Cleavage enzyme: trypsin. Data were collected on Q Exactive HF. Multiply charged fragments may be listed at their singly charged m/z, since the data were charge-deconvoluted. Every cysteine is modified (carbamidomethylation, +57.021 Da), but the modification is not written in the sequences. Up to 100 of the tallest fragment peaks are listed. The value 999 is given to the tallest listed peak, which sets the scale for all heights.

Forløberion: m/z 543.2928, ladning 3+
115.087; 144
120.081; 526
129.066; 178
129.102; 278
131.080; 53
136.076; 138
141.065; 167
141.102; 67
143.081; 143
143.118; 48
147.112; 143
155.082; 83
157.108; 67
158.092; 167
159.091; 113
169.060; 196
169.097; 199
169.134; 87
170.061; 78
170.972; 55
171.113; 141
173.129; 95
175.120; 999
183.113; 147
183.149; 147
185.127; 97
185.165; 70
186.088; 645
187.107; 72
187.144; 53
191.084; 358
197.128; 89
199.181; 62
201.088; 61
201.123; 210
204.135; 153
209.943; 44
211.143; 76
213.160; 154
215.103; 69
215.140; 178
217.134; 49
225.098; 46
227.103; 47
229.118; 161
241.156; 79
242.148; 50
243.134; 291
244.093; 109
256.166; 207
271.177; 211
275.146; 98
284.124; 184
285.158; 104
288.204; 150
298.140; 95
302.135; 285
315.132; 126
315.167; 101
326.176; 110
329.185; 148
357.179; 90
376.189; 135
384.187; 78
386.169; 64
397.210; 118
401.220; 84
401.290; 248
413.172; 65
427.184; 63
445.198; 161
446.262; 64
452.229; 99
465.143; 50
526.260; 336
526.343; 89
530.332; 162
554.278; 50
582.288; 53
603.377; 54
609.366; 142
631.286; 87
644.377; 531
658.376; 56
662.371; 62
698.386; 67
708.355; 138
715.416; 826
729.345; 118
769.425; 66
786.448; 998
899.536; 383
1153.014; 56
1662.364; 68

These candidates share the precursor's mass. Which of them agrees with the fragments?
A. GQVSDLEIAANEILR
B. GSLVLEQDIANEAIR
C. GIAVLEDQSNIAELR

Best fit: A
Matched b and y ion counts: 11 for A, 3 for B and 6 for C.

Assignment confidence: 0.99
Peak identities:
y1-H2O 157.108
a2 158.092
b2-NH3 169.060
y1 175.120
b2 186.088
int. IAA 256.166
y2-NH3 271.177
int. VSD-H2O 284.124
b3 285.158
y2 288.204
int. VSD 302.135
int. ANE 315.132
int. QVS 315.167
int. NEI 357.179
int. AANE 386.169
y3 401.290
int. SDLE 445.198
y4 530.332
b6-H2O 582.288
y5 644.377
y6-NH3 698.386
y6 715.416
b7 729.345
y7-NH3 769.425
y7 786.448
y8 899.536